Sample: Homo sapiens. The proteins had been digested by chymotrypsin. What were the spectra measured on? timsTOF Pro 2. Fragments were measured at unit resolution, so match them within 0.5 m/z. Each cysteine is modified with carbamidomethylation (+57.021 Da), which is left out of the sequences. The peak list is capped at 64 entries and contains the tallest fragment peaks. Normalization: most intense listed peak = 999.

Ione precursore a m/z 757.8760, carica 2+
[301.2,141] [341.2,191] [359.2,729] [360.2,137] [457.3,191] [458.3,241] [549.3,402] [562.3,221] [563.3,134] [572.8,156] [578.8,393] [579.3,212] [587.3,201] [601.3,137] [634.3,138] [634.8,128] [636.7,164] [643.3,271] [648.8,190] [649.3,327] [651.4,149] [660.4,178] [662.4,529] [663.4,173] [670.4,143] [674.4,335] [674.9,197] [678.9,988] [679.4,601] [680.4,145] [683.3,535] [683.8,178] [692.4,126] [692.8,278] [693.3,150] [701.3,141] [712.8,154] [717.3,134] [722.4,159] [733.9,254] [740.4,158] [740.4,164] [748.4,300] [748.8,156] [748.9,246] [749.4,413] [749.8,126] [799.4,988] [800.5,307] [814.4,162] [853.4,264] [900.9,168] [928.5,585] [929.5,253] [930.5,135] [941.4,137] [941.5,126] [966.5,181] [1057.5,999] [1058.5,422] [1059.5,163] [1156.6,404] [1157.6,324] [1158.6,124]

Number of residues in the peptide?
Its length is 14 residues.

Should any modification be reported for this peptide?
Modifications to report: none.

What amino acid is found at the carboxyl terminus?
L/I (leucine or isoleucine).

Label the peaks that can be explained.
341.2 [b4-H2O] | 359.2 [b4] | 360.2 [b4 iso1] | 458.3 [b5] | 549.3 [y5] | 578.8 [y10++] | 587.3 [b6] | 643.3 [y11++] | 662.4 [y6] | 663.4 [y6 iso1] | 678.9 [y12++] | 748.9 [precursor-H2O++] | 799.4 [y7] | 800.5 [y7 iso1] | 853.4 [b8] | 928.5 [y8] | 929.5 [y8 iso1] | 966.5 [b9] | 1057.5 [y9] | 1058.5 [y9 iso1] | 1156.6 [y10] | 1157.6 [y10 iso1]

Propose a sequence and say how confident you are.
SAAEVEEHLRSSSL
Reliability: firm

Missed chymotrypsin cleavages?
The missed-cleavage count is 1, with no cut after L9.

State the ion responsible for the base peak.
m/z 1057.5 is y9: the last 9 residues (EEHLRSSSL), charge 1+.

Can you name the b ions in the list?
b4, b5, b6, b8 and b9.